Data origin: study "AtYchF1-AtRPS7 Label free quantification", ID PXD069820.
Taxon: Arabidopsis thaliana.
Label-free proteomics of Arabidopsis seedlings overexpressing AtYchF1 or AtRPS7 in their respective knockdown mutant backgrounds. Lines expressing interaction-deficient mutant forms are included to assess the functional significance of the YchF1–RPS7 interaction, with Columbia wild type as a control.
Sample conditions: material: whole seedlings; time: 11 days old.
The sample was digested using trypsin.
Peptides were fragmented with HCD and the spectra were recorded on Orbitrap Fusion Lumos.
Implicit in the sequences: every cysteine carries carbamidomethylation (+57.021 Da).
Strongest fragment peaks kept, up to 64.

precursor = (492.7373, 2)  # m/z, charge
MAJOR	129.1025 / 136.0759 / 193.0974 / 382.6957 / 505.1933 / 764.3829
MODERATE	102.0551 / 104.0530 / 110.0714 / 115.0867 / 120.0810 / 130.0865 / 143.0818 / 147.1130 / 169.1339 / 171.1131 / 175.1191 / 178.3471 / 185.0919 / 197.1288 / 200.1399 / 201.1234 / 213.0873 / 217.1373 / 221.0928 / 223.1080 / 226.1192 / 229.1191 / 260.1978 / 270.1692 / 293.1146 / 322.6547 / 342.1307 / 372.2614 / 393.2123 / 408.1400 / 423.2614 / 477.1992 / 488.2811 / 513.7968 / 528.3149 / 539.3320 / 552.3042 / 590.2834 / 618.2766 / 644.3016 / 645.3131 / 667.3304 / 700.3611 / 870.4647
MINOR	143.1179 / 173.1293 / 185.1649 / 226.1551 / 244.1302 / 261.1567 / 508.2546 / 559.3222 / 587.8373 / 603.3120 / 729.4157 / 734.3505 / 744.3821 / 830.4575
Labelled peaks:
147.1130  y1
260.1978  y2
423.2614  y3
552.3042  y4
667.3304  y5
764.3829  y6
382.6957  y6++
221.0928  b2
129.1025  y1-H2O
130.0865  y1-NH3
193.0974  a2
185.0919  internal PD-CO
213.0873  internal PD
293.1146  internal EY
342.1307  internal PDE
408.1400  internal DEY
505.1933  internal YPDE
618.2766  internal PDEYI
102.0551  immonium E
136.0759  immonium Y
Peptide call: GYPDEYIK (confidence 99%)
Elemental formula: C46H65N9O15
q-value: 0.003
Observed mass: 983.460 Da
Specificity: one end was not made by the enzyme